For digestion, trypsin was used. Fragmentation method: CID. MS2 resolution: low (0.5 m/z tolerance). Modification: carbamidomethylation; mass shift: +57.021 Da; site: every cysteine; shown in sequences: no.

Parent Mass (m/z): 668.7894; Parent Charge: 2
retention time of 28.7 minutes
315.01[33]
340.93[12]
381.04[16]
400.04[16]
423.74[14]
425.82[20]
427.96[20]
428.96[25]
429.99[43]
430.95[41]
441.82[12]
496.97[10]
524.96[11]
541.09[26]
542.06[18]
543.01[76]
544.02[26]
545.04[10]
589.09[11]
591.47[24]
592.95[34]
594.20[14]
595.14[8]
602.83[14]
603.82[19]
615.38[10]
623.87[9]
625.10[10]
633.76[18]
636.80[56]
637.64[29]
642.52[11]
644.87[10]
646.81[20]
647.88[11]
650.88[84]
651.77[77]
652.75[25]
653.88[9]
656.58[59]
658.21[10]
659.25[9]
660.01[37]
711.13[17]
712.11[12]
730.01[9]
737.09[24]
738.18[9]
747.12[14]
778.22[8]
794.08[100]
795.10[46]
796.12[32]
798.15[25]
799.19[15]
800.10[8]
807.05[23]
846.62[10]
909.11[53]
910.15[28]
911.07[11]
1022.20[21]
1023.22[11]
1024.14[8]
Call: GPCLDGPVCSM(ox)K
Estimated confidence: 99%
Modifications: oxidation on M11
Monoisotopic mass: 1335.5621 Da
Precursor error: +1.6 ppm
Explained intensity: 34%
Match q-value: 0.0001
Observed mass: 1335.564 Da
Fragment ions: 381.04 (y3 +SM(ox)K) | 541.09 (y4 +C) | 737.09 (y6 +PV) | 794.08 (y7 +G) | 909.11 (y8 +D) | 1022.20 (y9 +L) | 315.01 (b3 +GPC) | 427.96 (b4 +L) | 543.01 (b5 +D) | 524.96 (b5-H2O) | 778.22 (b8-H2O) | 400.04 (a4) | 544.02 (b5+i) | 738.18 (y6+i) | 795.10 (y7+i) | 910.15 (y8+i) | 1023.22 (y9+i)